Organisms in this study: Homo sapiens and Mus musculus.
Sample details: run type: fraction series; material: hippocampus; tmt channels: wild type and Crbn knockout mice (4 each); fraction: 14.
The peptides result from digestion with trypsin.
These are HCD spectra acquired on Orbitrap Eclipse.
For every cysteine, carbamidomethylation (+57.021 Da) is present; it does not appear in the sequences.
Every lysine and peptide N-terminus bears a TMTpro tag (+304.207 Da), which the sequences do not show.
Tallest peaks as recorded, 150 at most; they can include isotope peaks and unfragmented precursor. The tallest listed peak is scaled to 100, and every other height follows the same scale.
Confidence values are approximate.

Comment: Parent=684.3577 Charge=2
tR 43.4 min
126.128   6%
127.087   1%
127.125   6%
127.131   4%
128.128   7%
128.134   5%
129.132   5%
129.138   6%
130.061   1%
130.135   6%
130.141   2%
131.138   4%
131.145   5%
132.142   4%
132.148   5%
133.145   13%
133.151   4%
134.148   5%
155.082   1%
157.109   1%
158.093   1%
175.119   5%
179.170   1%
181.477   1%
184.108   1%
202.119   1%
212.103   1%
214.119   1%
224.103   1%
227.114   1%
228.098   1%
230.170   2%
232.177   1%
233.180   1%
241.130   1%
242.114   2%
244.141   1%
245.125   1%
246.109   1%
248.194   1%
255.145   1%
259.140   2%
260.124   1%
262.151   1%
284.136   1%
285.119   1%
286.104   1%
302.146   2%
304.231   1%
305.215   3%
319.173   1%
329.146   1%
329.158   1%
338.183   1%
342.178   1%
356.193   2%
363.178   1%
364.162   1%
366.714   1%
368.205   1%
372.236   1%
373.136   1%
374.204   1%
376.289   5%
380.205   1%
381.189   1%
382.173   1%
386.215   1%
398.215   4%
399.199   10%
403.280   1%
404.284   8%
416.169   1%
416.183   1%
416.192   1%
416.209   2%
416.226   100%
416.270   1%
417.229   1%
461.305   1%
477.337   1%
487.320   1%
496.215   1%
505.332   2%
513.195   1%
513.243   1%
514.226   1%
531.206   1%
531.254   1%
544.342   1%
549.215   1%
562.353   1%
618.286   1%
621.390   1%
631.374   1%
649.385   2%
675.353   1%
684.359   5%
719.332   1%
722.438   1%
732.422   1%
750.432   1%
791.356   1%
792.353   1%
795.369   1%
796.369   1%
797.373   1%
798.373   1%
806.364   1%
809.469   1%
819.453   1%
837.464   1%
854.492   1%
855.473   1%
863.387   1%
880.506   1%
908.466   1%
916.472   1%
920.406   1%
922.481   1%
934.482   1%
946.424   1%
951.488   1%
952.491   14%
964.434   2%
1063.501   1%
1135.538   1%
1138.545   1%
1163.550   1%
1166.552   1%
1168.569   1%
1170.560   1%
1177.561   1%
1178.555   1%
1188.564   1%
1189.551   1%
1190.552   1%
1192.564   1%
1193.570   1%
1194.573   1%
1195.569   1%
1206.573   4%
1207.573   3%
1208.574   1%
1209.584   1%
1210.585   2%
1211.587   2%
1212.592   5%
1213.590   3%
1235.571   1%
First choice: VTGSTSDPGSR
Assignment confidence: 99%
Runners-up: none close
Modified residues: only the fixed ones
Chemical formula: C49[13C]7H95N15[15N]2O22
Calculated monoisotopic mass: 1366.7013 Da
Mass error: -0.3 ppm
Explained intensity: 82%
Backbone bonds with an ion: 10 of 10
Protein: Ubiquitin carboxyl-terminal hydrolase CYLD (Cyld, Q80TQ2)
Position in protein: 336-346
Precursor neutral mass: 1366.701 Da
Residues whose order the peaks leave open: none
Annotation: 175.119: y1 +R, 262.151: y2 +S, 319.173: y3 +G, 416.226: y4 +P, 531.254: y5 +D, 618.286: y6 +S, 719.332: y7 +T, 806.364: y8 +S, 863.387: y9 +G, 964.434: y10 +T, 404.284: b1 +V, 505.332: b2 +T, 562.353: b3 +G, 649.385: b4 +S, 750.432: b5 +T, 837.464: b6 +S, 952.491: b7 +D, 157.109: y1-H2O, 158.093: y1-NH3, 244.141: y2-H2O, 245.125: y2-NH3, 302.146: y3-NH3, 398.215: y4-H2O, 399.199: y4-NH3, 513.243: y5-H2O, 514.226: y5-NH3, 946.424: y10-H2O, 487.320: b2-H2O, 544.342: b3-H2O, 631.374: b4-H2O, 732.422: b5-H2O, 819.453: b6-H2O, 934.482: b7-H2O, 376.289: a1, 477.337: a2, 621.390: a4, 722.438: a5, 809.469: a6, 675.353: parent-H2O^2+, 684.359: parent^2+, 127.087: int. PG-CO, 155.082: int. PG, 224.103: int. PGS-H2O, 228.098: int. TGS-H2O, 242.114: int. PGS, 246.109: int. TGS, 305.215: cleaved tag, 126.128: reporter, 127.125: reporter, 127.131: reporter, 128.128: reporter, 128.134: reporter, 129.132: reporter, 129.138: reporter, 130.135: reporter, 130.141: reporter, 131.138: reporter, 131.145: reporter, 132.142: reporter, 132.148: reporter, 133.145: reporter, 133.151: reporter, 134.148: reporter, 417.229: y4 13C